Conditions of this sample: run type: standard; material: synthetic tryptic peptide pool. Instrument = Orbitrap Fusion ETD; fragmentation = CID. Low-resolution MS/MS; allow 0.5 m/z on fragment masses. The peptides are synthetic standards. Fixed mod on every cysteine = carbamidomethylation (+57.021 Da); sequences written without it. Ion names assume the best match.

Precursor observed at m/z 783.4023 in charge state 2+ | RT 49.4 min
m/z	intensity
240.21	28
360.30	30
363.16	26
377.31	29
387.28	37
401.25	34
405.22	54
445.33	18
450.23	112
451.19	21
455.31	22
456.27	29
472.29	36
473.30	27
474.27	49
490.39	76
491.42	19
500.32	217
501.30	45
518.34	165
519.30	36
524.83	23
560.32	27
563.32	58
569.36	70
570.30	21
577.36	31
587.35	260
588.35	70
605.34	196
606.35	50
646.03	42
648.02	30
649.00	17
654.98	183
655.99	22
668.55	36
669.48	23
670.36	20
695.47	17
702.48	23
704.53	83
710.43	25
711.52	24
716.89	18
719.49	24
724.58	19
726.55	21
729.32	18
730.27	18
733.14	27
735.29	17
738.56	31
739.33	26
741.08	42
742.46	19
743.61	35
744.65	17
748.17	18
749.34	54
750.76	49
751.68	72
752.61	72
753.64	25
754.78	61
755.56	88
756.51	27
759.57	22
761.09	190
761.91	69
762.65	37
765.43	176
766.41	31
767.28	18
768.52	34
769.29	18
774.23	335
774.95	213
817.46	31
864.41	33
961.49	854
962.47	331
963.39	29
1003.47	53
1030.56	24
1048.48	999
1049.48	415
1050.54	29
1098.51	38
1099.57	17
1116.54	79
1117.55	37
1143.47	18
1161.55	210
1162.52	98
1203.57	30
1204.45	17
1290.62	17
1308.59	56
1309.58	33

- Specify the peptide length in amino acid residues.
  Residue count: 14.

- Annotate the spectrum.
  b3-H2O = 240.21, y3 = 363.16, a4 = 377.31, b4-H2O = 387.28, b4 = 405.22, y4 = 450.23, y4 iso1 = 451.19, a5 = 490.39, b5-H2O = 500.32, b5 = 518.34, b5 iso1 = 519.30, y5 = 563.32, a6 = 577.36, b6-H2O = 587.35, b6-H2O iso1 = 588.35, b6 = 605.34, b6 iso1 = 606.35, y11 2+ = 654.98, b7 = 702.48, y12 2+ = 704.53, y6 = 749.34, precursor-H2O 2+ = 774.23, b8 = 817.46, y7 = 864.41, y8 = 961.49, y8 iso1 = 962.47, b9 = 1003.47, y9-H2O = 1030.56, y9 = 1048.48, y9 iso1 = 1049.48, b10-H2O = 1098.51, b10 = 1116.54, b10 iso1 = 1117.55, y10 = 1161.55, y10 iso1 = 1162.52, b11 = 1203.57, b11 iso1 = 1204.45, y11 = 1308.59, y11 iso1 = 1309.58

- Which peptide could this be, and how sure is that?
  #1 GTVFLSPDWLSSTR, confident

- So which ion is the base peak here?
  Identity of m/z 1048.48: y9 - the last 9 residues (SPDWLSSTR), charge 1+.

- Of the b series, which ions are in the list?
  b4, b5, b6, b7, b8, b9, b10 and b11.

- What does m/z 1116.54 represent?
  For m/z 1116.54, the assignment is b10: the first 10 residues (GTVFLSPDWL), charge 1+.